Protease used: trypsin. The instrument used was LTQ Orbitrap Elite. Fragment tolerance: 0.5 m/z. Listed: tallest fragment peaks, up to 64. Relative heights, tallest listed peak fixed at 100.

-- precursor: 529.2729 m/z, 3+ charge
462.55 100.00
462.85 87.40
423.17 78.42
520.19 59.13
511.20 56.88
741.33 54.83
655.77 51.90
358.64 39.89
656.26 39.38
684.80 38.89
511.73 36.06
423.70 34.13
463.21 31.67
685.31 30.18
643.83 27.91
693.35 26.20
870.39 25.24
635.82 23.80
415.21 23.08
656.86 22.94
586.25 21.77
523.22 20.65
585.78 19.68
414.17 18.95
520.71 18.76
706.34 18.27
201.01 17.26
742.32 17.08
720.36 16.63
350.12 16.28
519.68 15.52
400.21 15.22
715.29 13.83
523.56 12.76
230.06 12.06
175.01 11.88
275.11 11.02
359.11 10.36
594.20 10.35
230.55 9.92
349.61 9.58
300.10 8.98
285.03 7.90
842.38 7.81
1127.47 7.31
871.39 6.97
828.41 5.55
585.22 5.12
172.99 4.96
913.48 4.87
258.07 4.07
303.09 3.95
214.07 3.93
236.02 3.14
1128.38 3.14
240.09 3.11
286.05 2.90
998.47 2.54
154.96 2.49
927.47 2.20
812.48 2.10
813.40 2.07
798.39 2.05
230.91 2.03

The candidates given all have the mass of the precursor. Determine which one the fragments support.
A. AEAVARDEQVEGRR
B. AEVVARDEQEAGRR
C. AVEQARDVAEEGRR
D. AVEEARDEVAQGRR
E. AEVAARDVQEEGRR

B, namely AEVVARDEQEAGRR. Matched ions (b and y): 6 for A, 14 for B, 6 for C, 5 for D and 7 for E.

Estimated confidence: 99%
Identified fragments: y12^3+ = 462.55, y7^2+ = 423.17, b7 = 741.33, y6^2+ = 358.64, y11^2+ = 643.83, y12^2+ = 693.35, b8 = 870.39, precursor-H2O^3+ = 523.22, y7-H2O^2+ = 414.17, b13^2+ = 706.34, b2 = 201.01, b7 13C = 742.32, y4^2+ = 230.06, y1 = 175.01, y10^2+ = 594.20, b3 = 300.10, b10 = 1127.47, b8 13C = 871.39, y7-NH3 = 828.41, a2 = 172.99, b10 13C = 1128.38, b9 = 998.47